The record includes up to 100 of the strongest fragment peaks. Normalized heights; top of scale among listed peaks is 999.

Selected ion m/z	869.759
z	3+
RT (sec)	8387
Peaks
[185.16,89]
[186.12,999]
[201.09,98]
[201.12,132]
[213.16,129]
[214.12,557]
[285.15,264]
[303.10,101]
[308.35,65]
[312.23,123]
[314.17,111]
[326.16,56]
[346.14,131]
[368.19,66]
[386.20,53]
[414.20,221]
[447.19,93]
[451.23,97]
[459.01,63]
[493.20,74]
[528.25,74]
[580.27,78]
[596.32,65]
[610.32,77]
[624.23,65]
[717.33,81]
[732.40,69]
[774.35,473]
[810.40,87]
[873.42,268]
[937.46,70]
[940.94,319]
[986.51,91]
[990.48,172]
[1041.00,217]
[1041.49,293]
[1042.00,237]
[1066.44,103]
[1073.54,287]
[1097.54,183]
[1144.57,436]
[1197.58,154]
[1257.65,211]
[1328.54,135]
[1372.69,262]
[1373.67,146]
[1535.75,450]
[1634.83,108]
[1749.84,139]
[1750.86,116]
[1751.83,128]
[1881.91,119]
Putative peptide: NVAELTVMDVYDIASLVGHEFER 99%
Molecular formula: C115H179N29O38S
Protein: RILP-like protein 1 (Rilpl1, A0A8C2MV89)
Taxon: Cricetulus griseus
Stretches of unproven order: N1-V2, F21-R23
Peak annotations: 186.12 -> a2, 214.12 -> b2, 774.35 -> y6, 1535.75 -> y13, 1144.57 -> y10, 940.94 -> y16(2+), 1073.54 -> y9, 873.42 -> y7, 285.15 -> b3, 1372.69 -> y12, 414.20 -> b4, 1041.00 -> y18(2+), 1257.65 -> y11, 1097.54 -> y19(2+), 990.48 -> y17(2+), 1197.58 -> y21(2+), 1749.84 -> y15, 201.12 -> int. TV, 346.14 -> int. VMD, 213.16 -> int. LV, 314.17 -> int. AEL, 1634.83 -> y14, 201.09 -> int. AE, 451.23 -> y3, 986.51 -> y8, 185.16 -> int. LV-CO, 717.33 -> y5, 580.27 -> y4, 610.32 -> b6-H2O, 493.20 -> int. DVYD, 386.20 -> a4

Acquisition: The sample material stems from Cricetulus griseus. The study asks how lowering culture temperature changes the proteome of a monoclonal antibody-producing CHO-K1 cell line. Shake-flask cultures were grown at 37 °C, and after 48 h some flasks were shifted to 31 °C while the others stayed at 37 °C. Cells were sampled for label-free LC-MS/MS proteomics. The sample: strain: CHO-K1 (monoclonal antibody producing); material: cells; medium: SFM-II; treatment: temperature shift to 31 °C. Protein digestion was performed with trypsin. Note that the data were acquired on Orbitrap Eclipse with HCD fragmentation.